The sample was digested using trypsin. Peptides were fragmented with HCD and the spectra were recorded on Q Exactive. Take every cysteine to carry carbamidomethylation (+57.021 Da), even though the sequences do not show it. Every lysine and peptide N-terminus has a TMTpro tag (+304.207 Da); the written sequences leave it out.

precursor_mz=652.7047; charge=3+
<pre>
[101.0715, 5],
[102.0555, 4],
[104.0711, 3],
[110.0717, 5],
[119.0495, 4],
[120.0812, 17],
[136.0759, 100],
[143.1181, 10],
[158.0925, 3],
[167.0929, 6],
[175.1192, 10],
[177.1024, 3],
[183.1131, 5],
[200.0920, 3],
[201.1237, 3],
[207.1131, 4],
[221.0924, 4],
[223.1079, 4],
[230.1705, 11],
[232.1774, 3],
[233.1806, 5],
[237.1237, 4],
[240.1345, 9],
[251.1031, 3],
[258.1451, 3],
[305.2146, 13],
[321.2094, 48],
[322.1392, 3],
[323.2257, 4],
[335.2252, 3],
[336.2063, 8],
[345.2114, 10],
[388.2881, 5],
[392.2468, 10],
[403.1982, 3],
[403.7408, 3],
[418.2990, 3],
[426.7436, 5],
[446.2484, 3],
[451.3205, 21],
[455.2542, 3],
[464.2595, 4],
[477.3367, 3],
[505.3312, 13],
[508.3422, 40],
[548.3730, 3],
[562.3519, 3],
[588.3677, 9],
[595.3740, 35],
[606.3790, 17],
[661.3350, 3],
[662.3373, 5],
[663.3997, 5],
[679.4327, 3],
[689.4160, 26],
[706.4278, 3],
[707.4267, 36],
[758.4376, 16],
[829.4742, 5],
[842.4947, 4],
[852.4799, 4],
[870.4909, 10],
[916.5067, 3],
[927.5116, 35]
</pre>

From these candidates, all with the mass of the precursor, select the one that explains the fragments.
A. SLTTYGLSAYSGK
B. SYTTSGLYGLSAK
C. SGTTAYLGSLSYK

SLTTYGLSAYSGK, option A. Count the b and y ions that match: 12 for A, 2 for B and 2 for C.

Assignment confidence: high
Peak identities:
136.0759  imm. Y
183.1131  internal LS-H2O
201.1237  internal LS
221.0924  internal YG
223.1079  internal YS-CO
240.1345  internal GLS-H2O
251.1031  internal YS
258.1451  internal GLS
305.2146  whole tag
322.1392  internal TYG
392.2468  b1
451.3205  y1
477.3367  a2
505.3312  b2
508.3422  y2
588.3677  b3-H2O
595.3740  y3
606.3790  b3
679.4327  a4
689.4160  b4-H2O
707.4267  b4
758.4376  y4
829.4742  y5
842.4947  a5
852.4799  b5-H2O
870.4909  b5
916.5067  y6
927.5116  b6